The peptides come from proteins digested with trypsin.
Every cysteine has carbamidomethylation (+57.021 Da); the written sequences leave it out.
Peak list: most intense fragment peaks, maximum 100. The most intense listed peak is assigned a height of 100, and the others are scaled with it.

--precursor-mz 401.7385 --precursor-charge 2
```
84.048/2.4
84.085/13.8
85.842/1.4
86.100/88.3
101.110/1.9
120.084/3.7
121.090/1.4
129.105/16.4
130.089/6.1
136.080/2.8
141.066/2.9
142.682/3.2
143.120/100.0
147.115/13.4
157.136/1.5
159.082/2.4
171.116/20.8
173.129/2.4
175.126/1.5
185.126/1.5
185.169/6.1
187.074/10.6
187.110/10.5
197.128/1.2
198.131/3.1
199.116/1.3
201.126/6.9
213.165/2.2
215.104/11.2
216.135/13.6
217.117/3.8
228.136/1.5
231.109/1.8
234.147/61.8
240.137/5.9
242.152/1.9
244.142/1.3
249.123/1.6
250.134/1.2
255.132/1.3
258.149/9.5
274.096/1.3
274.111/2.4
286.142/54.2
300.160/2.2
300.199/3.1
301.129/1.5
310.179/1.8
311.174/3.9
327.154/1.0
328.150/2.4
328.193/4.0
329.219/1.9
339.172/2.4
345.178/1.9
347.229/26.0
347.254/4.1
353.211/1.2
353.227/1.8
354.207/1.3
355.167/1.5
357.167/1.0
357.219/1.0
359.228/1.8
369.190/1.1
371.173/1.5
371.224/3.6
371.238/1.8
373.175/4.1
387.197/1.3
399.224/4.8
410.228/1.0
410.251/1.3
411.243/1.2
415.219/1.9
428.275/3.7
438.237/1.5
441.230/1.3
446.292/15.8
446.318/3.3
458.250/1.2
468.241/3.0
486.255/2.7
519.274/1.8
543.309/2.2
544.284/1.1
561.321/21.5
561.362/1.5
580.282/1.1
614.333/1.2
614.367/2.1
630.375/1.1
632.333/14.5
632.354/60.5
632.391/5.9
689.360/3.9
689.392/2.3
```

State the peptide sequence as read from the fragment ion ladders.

The precursor at m/z 401.7385 with charge 2+ has a neutral mass of 801.462 Da.

Stepping through the y ions from the C-terminus, beginning from water plus a proton (19.018):
y1 147.115: +128.097 = K
y2 234.147: +87.032 = S
y3 347.229: +113.082 = L/I
y4 446.292: +99.063 = V
y5 561.321: +115.029 = D
y6 632.354: +71.033 = A
From the final y ion to the full peptide (MH+): 170.12 = a gap that fits A + V, or G + L/I (order open)

Here is the b series, read from the N-terminus and starting from a proton (1.007):
b2 171.116: +170.109 = a gap that fits A + V, or G + L/I (order open)
b3 242.152: +71.036 = A

Partial sequence: {170.109}ADVLSK. L is written for L/I.

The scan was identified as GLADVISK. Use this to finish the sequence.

- GL: calculated 170.106, observed 170.109
Whole peptide: calculated 801.460 Da, measured 801.462.

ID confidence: very strong, 99%
Assignments:
147.115: y1+
234.147: y2+
347.229: y3+
446.292: y4+
561.321: y5+
632.354: y6+
171.116: b2+
242.152: b3+
216.135: y2-H2O+
217.117: y2-NH3+
329.219: y3-H2O+
543.309: y5-H2O+
339.172: b4-H2O+
438.237: b5-H2O+
143.120: a2+
173.129: internal-IS-CO
187.074: internal-AD
187.110: internal-DV-CO
201.126: internal-IS
215.104: internal-DV
286.142: internal-ADV
399.224: internal-LADV
415.219: internal-DVIS